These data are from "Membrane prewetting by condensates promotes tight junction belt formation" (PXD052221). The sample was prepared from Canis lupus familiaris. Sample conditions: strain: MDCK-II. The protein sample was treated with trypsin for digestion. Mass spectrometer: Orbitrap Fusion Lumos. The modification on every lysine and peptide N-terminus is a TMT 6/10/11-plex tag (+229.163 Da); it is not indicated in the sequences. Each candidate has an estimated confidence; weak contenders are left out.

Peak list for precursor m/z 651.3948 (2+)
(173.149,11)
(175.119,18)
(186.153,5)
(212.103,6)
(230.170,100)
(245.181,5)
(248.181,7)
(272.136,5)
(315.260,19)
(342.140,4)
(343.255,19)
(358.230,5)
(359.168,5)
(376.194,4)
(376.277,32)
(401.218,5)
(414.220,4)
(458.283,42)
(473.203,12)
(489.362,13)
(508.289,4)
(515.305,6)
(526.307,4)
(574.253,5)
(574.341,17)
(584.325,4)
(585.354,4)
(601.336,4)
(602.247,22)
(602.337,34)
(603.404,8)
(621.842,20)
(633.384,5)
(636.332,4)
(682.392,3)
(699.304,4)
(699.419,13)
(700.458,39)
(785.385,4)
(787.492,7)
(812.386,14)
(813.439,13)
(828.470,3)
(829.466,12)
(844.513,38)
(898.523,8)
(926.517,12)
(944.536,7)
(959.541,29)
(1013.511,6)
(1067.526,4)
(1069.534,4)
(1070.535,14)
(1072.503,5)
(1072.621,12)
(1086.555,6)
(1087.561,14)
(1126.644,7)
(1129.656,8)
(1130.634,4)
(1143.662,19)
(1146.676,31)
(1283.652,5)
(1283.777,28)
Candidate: IDGSPNLK (99%)
PTMs: only the fixed ones
Elemental formula: C52[13C]8H102N12[15N]2O17
Mass error: -0.5 ppm
Matched intensity: 52%
Bonds covered: 7 of 7
Residues whose order the peaks leave open: none
Peak labels:
- y(1), 376.277
- y(2), 489.362
- y(3), 603.404
- y(4), 700.458
- y(5), 787.492
- y(6), 844.513
- y(7), 959.541
- b(1), 343.255
- b(2), 458.283
- b(3), 515.305
- b(4), 602.337
- b(6), 813.439
- b(7), 926.517
- b(4)-H2O, 584.325
- a(1), 315.260
- a(4), 574.341
- a(7), 898.523
- tag ion, 230.170